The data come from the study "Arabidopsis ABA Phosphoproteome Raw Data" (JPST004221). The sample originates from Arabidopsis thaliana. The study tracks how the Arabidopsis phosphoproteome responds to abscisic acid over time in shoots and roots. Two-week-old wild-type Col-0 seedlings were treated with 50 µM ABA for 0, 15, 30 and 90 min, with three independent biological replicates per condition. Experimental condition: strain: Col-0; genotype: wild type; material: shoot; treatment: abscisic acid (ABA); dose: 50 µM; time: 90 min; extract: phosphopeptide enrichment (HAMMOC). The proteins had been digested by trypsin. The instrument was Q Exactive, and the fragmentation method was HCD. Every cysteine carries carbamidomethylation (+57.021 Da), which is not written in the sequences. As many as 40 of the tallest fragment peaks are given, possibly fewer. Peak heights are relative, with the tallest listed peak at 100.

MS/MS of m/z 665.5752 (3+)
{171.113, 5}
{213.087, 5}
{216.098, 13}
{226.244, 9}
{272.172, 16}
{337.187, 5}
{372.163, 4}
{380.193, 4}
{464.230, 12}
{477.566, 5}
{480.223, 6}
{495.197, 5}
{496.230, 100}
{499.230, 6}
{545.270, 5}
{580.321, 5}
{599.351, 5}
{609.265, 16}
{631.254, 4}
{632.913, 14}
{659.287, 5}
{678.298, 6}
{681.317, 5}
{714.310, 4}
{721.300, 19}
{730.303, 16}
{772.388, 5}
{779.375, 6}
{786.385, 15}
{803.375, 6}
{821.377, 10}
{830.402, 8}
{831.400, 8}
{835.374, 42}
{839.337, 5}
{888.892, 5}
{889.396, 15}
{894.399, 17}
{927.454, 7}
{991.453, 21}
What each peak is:
  171.113 a2
  272.172 y2
  372.163 b6^2+
  495.197 b8^2+
  499.230 b4
  632.913 precursor-H3PO4^3+
  678.298 y6-H3PO4
Putative IDs:
* TPYHPM[Oxidation]MDDDGS[Phospho]LS[Phospho]PR | medium, 70%
* TPYHPMM[Oxidation]DDDGS[Phospho]LS[Phospho]PR | very low, 20%